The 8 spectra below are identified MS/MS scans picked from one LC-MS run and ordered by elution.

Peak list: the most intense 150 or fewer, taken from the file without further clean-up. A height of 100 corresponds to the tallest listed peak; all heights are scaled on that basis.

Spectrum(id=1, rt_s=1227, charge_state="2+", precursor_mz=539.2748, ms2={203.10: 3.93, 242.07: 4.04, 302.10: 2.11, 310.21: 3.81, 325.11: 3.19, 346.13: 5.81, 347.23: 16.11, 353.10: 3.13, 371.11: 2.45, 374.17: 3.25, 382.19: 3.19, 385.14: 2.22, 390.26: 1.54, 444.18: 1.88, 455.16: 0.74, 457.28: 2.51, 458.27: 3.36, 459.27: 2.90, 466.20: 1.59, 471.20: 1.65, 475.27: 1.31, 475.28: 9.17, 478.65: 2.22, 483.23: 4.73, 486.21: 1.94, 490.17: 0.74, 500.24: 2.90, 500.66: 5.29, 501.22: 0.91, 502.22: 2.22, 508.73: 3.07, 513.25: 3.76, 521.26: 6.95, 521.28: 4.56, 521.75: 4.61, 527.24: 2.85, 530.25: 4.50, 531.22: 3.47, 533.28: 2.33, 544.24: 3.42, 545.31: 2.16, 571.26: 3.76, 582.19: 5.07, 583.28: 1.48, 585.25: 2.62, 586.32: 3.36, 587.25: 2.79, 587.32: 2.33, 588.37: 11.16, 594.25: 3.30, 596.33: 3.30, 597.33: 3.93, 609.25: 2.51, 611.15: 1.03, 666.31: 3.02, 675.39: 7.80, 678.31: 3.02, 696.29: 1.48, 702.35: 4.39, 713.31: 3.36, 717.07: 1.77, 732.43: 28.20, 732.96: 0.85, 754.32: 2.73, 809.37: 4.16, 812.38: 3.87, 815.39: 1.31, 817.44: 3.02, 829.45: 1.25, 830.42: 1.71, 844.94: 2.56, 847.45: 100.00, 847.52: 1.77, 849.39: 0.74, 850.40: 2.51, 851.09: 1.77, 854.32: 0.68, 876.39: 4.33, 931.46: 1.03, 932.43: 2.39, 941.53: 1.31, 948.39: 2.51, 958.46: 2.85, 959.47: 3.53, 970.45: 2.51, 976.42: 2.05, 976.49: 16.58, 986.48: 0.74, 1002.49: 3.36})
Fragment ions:
347.23  y3
475.28  y4
588.37  y5
675.39  y6
732.43  y7
847.45  y8
976.49  y9
346.13  b3
490.17  b5
457.28  y4-H2O
458.27  y4-NH3
829.45  y8-H2O
830.42  y8-NH3
959.47  y9-NH3
385.14  b4-H2O
585.25  b6-H2O
713.31  b7-H2O
203.10  a2
302.10  int EDG
Top hit: TEDGSLQLSK
How sure: 99%
Could also be: none found
Chemical formula: C44H76N12O19 | Calculated mass: 1076.5350 Da | Observed mass: 1076.535 Da | Order not shown by the fragments: L8-K10

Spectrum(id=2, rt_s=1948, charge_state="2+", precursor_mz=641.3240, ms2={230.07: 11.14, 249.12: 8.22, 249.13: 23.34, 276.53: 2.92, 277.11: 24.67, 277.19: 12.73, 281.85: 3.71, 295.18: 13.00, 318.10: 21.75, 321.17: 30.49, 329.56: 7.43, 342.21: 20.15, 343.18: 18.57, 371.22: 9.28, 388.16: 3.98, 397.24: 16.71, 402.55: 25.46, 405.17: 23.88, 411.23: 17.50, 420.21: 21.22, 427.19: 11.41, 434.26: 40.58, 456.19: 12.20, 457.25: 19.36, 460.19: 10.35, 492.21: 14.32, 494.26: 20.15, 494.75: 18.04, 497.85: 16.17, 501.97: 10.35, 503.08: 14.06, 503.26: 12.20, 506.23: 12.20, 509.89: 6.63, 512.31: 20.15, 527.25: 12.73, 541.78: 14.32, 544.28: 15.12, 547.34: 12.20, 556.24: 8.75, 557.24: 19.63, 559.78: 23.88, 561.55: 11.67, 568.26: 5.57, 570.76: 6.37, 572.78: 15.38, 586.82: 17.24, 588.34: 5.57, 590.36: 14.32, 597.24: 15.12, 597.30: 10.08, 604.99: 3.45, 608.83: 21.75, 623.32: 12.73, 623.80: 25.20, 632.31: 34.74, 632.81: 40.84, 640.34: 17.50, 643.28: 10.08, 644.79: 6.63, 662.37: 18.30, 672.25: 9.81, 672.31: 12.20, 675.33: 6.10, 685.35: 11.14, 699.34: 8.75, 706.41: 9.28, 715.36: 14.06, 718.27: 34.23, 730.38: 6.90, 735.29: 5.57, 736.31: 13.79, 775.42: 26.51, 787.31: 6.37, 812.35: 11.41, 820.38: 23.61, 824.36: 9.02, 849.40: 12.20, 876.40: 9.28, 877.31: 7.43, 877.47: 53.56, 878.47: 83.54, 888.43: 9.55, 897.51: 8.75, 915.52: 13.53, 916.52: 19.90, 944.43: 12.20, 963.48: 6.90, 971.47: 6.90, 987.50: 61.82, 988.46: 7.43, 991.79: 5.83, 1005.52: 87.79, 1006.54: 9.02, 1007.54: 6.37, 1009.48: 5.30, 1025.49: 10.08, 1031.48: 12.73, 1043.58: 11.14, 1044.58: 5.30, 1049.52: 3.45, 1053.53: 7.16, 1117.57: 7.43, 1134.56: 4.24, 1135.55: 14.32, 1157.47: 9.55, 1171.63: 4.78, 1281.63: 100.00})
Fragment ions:
321.17  y3
434.26  y4
547.34  y5
662.37  y6
877.47  y8
1005.52  y9
503.26  y9 2+
1134.56  y10
277.11  b2
405.17  b3
506.23  b4
735.29  b6
987.50  y9-H2O
494.26  y9-H2O 2+
494.75  y9-NH3 2+
718.27  b6-NH3
944.43  b8-NH3
1031.48  b9-NH3
249.13  a2
632.31  precursor-H2O 2+
632.81  precursor-NH3 2+
1281.63  precursor
Top hit: FEQTNDIISSK
How sure: 99%
Could also be: none found
Chemical formula: C55H88N14O21 | Calculated mass: 1280.6248 Da | Observed mass: 1280.633 Da | Order not shown by the fragments: S9-K11

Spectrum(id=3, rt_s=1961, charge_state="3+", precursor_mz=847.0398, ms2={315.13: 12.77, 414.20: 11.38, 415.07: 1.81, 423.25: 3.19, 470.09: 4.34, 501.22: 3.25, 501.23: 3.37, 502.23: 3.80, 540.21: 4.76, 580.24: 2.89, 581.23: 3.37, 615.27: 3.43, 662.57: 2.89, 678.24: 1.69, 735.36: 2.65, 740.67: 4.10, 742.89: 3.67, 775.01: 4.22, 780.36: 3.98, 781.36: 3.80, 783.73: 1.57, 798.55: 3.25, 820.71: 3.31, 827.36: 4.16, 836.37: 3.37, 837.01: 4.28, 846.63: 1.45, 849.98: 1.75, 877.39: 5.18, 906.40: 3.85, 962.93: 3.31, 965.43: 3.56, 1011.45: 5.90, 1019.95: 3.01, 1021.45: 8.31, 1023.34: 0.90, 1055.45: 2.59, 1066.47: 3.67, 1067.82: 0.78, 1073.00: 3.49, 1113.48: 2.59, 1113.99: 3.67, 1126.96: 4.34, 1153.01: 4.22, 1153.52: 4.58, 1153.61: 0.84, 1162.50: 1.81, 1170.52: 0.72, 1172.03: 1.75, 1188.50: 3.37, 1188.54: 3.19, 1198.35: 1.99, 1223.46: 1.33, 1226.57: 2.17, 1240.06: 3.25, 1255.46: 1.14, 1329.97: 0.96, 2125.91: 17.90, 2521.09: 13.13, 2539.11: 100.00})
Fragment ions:
877.39  y15 2+
962.93  y17 2+
1019.95  y18 2+
2125.91  y19
315.13  b3
414.20  b4
501.23  b5
615.27  b6
827.36  b16 2+
1011.45  y18-NH3 2+
1188.50  b22-NH3 2+
2539.11  precursor
Top hit: AENVSNNGATQNNSDHFSNDYLK
How sure: 90%
Could also be: none found
Chemical formula: C104H155N33O42 | Calculated mass: 2538.1007 Da | Observed mass: 2538.098 Da | Order not shown by the fragments: A1-N3, N7-G8, A9-H16, F17-K23

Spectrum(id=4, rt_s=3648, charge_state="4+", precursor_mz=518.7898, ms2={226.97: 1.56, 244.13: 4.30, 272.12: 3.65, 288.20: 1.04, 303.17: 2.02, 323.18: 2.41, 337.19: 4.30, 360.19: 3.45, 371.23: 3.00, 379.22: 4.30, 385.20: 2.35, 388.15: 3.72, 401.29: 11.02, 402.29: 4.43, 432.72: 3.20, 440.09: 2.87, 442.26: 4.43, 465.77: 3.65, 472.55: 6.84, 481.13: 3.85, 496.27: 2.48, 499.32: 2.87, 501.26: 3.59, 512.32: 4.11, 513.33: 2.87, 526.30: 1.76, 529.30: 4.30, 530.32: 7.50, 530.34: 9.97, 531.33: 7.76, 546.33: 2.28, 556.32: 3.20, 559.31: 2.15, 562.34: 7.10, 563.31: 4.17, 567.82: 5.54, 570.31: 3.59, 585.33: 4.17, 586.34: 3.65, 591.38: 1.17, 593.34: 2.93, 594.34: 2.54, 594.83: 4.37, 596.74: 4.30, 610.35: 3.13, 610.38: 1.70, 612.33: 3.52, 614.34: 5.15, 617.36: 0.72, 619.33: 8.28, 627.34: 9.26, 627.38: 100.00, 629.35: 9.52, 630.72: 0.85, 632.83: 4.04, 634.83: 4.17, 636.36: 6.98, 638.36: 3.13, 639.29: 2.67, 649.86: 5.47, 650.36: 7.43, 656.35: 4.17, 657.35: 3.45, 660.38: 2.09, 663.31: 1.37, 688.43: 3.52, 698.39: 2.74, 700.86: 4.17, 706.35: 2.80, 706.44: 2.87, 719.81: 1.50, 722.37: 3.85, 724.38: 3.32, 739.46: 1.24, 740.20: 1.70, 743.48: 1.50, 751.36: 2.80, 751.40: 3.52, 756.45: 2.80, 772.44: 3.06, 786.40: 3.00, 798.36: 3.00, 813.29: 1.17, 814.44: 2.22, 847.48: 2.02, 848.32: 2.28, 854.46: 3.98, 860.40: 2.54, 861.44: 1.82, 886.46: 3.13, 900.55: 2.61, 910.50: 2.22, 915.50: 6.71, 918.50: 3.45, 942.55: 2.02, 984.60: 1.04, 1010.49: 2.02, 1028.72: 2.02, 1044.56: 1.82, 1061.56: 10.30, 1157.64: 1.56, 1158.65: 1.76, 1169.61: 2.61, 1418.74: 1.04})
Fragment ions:
288.20  y2
401.29  y3
530.34  y4
627.38  y5
563.31  y14 3+
272.12  b3
385.20  b4
442.26  b8 2+
585.33  b11 2+
649.86  b12 2+
512.32  y4-H2O
610.35  y5-NH3
756.45  y6-H2O
379.22  y6-NH3 2+
886.46  y7-NH3
244.13  a3
371.23  int EIK
402.29  y3 M+1
650.36  b12 2+ M+1
Top hit: AAEIKEKLGTQEFPEILR
How sure: 99%
Could also be: none found
Chemical formula: C93H154N24O29 | Calculated mass: 2071.1314 Da | Observed mass: 2071.130 Da | Order not shown by the fragments: A1-E3, K5-L8, G9-Q11, L17-R18

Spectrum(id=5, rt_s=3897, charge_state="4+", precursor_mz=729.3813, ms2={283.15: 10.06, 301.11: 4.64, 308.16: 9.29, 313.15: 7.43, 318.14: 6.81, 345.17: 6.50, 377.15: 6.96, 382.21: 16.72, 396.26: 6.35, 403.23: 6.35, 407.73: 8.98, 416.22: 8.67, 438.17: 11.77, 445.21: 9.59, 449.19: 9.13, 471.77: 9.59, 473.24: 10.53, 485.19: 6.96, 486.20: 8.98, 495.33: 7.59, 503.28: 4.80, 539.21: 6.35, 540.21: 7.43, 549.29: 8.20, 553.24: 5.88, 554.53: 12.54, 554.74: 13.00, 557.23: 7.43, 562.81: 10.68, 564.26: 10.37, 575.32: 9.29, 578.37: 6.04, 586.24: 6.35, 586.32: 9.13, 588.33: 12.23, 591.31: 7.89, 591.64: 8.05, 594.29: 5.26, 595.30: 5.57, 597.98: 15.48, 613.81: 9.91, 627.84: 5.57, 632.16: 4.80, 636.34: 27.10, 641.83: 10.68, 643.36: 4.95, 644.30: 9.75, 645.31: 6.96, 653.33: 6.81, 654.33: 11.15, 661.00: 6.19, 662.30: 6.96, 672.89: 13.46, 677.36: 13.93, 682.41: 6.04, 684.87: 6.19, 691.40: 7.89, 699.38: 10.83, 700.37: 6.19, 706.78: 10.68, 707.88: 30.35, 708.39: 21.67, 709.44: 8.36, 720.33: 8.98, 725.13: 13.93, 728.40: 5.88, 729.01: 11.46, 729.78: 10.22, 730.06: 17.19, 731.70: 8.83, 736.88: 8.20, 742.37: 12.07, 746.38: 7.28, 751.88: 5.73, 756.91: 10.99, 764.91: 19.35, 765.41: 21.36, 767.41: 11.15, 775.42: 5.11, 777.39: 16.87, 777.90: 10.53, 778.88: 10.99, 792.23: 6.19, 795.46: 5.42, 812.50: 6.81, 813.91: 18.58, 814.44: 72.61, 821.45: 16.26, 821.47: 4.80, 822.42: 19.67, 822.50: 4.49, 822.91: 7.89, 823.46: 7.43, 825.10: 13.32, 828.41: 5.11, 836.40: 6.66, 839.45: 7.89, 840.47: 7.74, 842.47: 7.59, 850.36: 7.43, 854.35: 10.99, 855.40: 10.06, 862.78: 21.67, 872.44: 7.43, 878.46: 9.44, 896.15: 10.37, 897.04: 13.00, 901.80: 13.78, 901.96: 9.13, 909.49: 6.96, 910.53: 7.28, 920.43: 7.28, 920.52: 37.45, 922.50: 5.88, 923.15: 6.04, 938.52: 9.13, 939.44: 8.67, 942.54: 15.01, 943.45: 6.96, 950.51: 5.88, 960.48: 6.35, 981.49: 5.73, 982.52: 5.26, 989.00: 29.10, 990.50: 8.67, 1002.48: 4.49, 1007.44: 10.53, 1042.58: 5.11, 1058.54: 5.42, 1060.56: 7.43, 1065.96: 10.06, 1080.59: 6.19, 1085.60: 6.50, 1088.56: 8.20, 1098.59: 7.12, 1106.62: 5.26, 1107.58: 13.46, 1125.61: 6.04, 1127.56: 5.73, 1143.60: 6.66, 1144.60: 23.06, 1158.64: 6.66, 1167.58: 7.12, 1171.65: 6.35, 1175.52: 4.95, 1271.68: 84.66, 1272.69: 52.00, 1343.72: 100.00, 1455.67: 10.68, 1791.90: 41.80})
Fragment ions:
403.23  y3
814.44  y7
407.73  y7 2+
942.54  y8
471.77  y8 2+
1171.65  y10
586.32  y10 2+
1343.72  y12
707.88  y13 2+
764.91  y14 2+
822.42  y15 2+
989.00  y17 2+
1143.60  y20 2+
839.45  b8
938.52  b9
562.81  b10 2+
1271.68  b11
636.34  b11 2+
872.44  b16 2+
699.38  y6-H2O
700.37  y6-NH3
813.91  y15-NH3 2+
821.45  b8-H2O
920.52  b9-H2O
1107.58  b10-NH3
627.84  b11-NH3 2+
742.37  b13-NH3 2+
777.39  b14-H2O 2+
910.53  a9
725.13  precursor-NH3 4+
301.11  int DNA
313.15  int PQS
377.15  int FDN
643.36  int PLVWF
708.39  y13 2+ M+1
1272.69  b11 M+1
Top hit: ETVNGKPLVWFDNAATTQKPQSVIDR
How sure: 90%
Could also be: none found
Chemical formula: C129H204N36O41 | Calculated mass: 2913.4985 Da | Observed mass: 2913.496 Da | Order not shown by the fragments: E1-K6, P7-L8, A15-T16, T17-Q18, P20-V23, I24-R26

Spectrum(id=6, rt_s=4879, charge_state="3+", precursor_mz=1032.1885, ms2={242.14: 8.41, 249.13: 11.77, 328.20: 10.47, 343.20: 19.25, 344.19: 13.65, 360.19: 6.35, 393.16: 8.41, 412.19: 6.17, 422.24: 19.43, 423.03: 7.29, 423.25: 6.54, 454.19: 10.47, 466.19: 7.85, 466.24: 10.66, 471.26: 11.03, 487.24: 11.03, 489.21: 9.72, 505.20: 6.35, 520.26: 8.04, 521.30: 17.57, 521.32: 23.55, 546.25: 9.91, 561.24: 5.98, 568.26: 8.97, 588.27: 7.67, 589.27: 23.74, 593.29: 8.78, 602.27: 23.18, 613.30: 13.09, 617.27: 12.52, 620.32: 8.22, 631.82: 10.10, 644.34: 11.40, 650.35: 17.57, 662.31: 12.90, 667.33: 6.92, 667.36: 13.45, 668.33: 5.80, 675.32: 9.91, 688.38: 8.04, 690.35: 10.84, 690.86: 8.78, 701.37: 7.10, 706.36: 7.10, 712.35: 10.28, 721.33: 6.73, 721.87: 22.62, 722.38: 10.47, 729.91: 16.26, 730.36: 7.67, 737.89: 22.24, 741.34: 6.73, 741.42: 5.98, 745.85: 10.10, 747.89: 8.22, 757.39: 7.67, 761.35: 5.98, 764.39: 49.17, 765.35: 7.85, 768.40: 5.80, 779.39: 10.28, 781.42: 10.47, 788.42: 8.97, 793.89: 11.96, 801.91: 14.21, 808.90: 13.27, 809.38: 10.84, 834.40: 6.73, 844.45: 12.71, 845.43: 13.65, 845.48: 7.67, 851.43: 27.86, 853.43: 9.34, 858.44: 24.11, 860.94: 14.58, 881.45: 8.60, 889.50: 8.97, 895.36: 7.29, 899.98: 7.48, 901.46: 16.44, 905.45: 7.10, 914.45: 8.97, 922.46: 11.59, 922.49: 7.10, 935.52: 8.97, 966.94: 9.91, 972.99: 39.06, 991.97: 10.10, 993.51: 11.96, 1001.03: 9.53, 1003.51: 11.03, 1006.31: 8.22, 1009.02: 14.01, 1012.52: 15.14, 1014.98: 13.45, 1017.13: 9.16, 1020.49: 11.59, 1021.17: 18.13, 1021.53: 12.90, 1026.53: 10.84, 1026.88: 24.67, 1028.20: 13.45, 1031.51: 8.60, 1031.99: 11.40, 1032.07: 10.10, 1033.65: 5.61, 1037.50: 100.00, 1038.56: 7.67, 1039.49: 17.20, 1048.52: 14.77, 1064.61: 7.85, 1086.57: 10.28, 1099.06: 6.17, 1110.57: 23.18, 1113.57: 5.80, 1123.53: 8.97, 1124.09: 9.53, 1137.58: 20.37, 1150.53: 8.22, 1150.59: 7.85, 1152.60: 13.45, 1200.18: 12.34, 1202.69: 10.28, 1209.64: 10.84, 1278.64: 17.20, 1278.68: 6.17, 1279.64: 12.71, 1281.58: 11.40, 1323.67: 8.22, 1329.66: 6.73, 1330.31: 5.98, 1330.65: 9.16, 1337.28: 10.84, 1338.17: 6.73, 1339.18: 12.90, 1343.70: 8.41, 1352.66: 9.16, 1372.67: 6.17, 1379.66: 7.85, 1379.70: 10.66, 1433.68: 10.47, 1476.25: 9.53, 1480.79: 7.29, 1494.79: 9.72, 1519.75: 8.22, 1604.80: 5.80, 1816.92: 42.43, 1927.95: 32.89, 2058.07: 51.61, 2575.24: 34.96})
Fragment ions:
422.24  y3
521.32  y4
650.35  y5
764.39  y6
851.43  y7
1037.50  y8
1150.59  y9
1278.64  y10
1379.70  y11
690.35  y11 2+
701.37  b6
1137.58  b10
801.91  b14 2+
858.44  b15 2+
1816.92  b16
972.99  b17 2+
2058.07  b18
834.40  y7-NH3
1020.49  y8-NH3
737.89  y12-H2O 2+
899.98  b16-H2O 2+
1927.95  b17-NH3
1113.57  b19-H2O 2+
1026.53  precursor-NH3 3+
343.20  int LTQ
423.25  y3 M+1
690.86  y11 2+ M+1
1026.88  precursor-NH3 3+ M+1
1279.64  y10 M+1
Top hit: VIEMEVLHSVSQSYLTQLWSNEVFQK
How sure: 90%
Could also be: none found
Chemical formula: C140H216N34O43S | Calculated mass: 3093.5481 Da | Observed mass: 3093.544 Da | Order not shown by the fragments: V1-V6, L7-V10, S11-Y14, F24-K26

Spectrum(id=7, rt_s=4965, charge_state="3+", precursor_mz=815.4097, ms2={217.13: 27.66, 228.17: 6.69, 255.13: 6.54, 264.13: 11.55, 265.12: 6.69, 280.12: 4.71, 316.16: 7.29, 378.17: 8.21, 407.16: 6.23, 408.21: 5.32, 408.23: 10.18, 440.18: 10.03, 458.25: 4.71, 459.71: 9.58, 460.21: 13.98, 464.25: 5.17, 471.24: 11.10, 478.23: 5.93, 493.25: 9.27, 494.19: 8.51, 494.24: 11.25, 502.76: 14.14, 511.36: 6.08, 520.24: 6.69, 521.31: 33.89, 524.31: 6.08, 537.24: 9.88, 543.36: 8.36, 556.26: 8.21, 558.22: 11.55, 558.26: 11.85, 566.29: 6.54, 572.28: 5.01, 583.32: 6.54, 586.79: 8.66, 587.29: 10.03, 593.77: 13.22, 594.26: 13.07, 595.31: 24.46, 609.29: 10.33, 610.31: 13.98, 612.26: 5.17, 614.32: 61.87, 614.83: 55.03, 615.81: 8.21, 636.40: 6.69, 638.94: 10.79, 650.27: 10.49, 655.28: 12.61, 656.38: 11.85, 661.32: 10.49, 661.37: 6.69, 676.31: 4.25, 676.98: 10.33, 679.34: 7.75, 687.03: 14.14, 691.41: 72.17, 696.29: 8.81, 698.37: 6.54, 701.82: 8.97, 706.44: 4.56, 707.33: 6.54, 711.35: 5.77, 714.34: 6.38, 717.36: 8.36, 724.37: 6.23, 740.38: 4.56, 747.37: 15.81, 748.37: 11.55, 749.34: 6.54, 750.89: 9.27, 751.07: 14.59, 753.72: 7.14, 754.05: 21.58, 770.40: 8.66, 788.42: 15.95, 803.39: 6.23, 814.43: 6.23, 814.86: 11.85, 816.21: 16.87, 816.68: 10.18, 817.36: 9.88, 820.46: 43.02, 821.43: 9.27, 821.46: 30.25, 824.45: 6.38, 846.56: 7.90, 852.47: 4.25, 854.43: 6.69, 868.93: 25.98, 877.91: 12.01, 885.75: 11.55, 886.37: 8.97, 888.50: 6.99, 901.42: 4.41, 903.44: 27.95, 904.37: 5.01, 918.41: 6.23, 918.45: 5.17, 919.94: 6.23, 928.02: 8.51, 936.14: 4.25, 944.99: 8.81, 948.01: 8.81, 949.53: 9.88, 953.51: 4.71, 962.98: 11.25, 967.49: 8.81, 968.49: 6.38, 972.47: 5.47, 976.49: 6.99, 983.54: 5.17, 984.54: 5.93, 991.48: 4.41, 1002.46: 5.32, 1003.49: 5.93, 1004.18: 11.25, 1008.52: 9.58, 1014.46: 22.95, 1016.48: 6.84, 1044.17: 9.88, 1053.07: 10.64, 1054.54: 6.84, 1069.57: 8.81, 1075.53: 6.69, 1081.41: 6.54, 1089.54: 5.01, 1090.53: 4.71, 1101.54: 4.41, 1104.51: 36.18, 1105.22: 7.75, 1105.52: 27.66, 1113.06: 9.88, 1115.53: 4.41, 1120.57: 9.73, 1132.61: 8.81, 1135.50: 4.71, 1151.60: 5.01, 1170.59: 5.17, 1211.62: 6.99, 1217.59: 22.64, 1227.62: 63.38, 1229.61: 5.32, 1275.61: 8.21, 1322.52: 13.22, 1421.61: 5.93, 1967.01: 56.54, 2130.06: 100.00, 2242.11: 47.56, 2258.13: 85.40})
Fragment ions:
408.23  y3
521.31  y4
691.41  y6
820.46  y7
614.32  y10 2+
1967.01  y16
2130.06  y17
2258.13  y18
478.23  b4
1104.51  b9
1217.59  b10
609.29  b10 2+
1120.57  y18-H2O 2+
1170.59  y19-NH3 2+
407.16  int QYD
440.18  int FYE
594.26  int PFYEG
614.83  y10 2+ M+1
821.46  y7 M+1
1105.52  b9 M+1
Top hit: SVQYDLFHNLPFYEGLLFNK
How sure: 90%
Could also be: none found
Chemical formula: C118H166N26O31 | Calculated mass: 2443.2212 Da | Observed mass: 2443.207 Da | Order not shown by the fragments: S1-V2, D5-N9, P11-Y13, G15-L16, F18-K20

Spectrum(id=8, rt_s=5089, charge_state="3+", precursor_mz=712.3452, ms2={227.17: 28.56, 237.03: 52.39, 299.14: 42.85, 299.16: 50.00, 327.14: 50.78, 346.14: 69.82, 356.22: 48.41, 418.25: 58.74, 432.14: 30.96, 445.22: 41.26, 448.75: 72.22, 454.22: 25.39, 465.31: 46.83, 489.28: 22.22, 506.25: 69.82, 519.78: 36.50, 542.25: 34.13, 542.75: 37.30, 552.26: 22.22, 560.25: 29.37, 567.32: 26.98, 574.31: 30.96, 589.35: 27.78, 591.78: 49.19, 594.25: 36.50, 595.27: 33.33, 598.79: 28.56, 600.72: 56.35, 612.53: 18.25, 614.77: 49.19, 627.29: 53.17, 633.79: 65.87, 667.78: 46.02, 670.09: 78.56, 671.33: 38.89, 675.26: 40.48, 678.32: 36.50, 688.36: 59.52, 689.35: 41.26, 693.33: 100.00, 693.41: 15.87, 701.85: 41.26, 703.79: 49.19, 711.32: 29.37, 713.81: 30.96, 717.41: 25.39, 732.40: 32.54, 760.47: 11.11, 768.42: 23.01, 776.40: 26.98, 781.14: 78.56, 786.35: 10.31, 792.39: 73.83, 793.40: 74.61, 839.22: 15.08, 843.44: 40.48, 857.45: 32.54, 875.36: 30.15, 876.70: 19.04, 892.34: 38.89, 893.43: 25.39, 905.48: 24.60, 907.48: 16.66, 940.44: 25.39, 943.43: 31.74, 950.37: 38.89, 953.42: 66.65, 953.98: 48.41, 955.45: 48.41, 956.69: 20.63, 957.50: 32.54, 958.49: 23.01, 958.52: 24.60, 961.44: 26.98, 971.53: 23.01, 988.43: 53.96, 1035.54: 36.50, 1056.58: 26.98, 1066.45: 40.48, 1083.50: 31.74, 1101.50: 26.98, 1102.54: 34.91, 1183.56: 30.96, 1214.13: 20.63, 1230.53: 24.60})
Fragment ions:
693.33  y5
792.39  y6
905.48  y7
574.31  y9 2+
445.22  b4
560.25  b5
675.26  b6
875.36  b8
988.43  b9
1101.50  b10
1083.50  b10-H2O
793.40  y6 M+1
Top hit: VDMVDDAELLELVEM[+15.9949]EIR
How sure: 90%
Could also be: none found
Chemical formula: C90H151N21O34S2 | Calculated mass: 2134.0174 Da | Observed mass: 2134.014 Da | Order not shown by the fragments: V1-V4, A7-E8, E14-R18

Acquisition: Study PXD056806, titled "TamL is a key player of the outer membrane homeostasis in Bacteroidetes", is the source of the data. The sample was prepared from Flavobacterium johnsoniae. Experimental condition: medium: CYE medium. Digestion was done with trypsin. Instrument = timsTOF Pro.